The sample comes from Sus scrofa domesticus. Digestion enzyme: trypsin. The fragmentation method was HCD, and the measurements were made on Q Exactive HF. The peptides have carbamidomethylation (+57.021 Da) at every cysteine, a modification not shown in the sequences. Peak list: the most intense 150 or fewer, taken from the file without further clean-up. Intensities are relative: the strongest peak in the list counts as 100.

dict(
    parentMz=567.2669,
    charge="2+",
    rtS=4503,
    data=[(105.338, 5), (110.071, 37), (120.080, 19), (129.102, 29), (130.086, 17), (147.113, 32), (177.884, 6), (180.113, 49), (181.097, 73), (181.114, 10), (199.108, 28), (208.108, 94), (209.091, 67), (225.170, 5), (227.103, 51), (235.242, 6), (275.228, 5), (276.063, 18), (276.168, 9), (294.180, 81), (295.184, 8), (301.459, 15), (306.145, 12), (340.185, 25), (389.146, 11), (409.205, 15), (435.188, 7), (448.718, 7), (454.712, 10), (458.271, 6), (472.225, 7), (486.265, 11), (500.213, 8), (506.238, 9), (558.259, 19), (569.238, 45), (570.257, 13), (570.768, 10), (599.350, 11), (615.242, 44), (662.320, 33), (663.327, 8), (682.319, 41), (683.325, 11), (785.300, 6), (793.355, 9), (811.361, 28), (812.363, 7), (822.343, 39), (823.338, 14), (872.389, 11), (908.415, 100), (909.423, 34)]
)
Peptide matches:
1) QPPELCDFK - 99%
Elemental formula: C50H76N12O16S | Theoretical neutral mass: 1132.5223 Da | Precursor error: -2.7 ppm | Share of listed intensity explained: 72% | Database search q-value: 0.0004 | Order not fixed by the main ion series: Q1-P2
Fragment matches: 120.080 imm. F, 129.102 y1-H2O, 130.086 y1-NH3, 147.113 y1, 199.108 PE-CO internal, 208.108 b2-H2O, 209.091 b2-NH3, 227.103 PE internal, 276.063 CD internal, 276.168 y2-H2O, 294.180 y2, 295.184 y2 iso1, 306.145 b3-NH3, 340.185 PEL internal, 389.146 LCD internal, 409.205 y3, 435.188 b4-NH3, 454.712 y7++, 500.213 PELC internal, 558.259 precursor-H2O++, 569.238 y4, 615.242 PELCD internal, 682.319 y5, 683.325 y5 iso1, 793.355 y6-H2O, 811.361 y6, 812.363 y6 iso1, 822.343 b7-H2O, 908.415 y7, 909.423 y7 iso1